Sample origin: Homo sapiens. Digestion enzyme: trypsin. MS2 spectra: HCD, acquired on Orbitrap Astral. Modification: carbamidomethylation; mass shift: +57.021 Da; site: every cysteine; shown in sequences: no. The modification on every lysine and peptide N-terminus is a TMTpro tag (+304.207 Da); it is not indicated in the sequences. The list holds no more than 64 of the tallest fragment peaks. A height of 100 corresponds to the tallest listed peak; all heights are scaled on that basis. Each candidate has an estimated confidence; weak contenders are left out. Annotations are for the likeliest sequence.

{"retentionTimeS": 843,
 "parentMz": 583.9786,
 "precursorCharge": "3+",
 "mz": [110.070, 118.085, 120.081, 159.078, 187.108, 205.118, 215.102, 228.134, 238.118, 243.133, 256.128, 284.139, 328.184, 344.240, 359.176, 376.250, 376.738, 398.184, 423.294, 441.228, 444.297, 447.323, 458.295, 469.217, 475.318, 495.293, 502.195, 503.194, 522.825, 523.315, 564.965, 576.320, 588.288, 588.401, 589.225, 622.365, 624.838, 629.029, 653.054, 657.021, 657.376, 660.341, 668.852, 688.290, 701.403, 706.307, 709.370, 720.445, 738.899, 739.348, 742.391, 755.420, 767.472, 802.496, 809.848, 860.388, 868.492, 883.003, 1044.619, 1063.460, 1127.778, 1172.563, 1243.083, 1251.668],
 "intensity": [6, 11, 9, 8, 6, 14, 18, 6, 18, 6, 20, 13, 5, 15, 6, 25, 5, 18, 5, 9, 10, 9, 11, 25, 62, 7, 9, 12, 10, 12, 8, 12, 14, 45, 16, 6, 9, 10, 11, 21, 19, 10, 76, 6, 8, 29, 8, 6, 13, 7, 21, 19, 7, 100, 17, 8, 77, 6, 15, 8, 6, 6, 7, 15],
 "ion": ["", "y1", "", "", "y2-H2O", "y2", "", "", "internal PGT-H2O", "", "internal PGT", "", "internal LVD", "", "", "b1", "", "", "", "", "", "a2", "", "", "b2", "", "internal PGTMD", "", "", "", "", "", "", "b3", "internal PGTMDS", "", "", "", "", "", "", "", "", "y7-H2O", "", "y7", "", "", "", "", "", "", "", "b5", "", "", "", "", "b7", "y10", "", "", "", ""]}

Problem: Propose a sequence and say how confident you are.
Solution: AVLVDLEPGTMDSV
Probability: 99%

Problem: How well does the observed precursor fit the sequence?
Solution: Using the theoretical m/z of 583.9803, one obtains an error of -2.9 ppm.